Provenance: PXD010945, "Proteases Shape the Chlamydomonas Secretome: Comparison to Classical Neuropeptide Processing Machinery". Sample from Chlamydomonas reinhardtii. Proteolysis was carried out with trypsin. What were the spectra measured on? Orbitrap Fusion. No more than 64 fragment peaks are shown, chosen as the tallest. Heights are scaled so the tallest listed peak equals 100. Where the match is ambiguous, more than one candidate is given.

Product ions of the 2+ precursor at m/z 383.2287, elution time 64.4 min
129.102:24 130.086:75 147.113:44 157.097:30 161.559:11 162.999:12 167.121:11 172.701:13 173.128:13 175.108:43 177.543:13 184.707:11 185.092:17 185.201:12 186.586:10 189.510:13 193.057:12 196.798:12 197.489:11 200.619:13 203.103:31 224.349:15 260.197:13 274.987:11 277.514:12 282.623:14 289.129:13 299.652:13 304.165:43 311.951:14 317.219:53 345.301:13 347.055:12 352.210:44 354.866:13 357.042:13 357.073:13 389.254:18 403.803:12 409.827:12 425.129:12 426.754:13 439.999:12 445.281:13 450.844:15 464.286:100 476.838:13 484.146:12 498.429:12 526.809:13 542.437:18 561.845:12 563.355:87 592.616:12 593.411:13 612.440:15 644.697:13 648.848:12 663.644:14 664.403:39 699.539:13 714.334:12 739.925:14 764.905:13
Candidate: TTVFGLK (99%)
Modified residues: none | Monoisotopic mass: 764.4432 Da | Precursor error: -0.5 ppm | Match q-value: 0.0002 | Protein: Uncharacterized protein (CHLRE_16g696000v5, A0A2K3CS95) | Position in protein: 905-911 | Organism: Chlamydomonas reinhardtii | Order not fixed by the main ion series: none
Peaks accounted for: 129.102 = y(1)-18 | 130.086 = y(1)-17 | 147.113 = y(1) | 175.108 = a(2) | 185.092 = b(2)-18 | 203.103 = b(2) | 260.197 = y(2) | 304.165 = internal VFG | 317.219 = y(3) | 464.286 = y(4) | 563.355 = y(5) | 664.403 = y(6)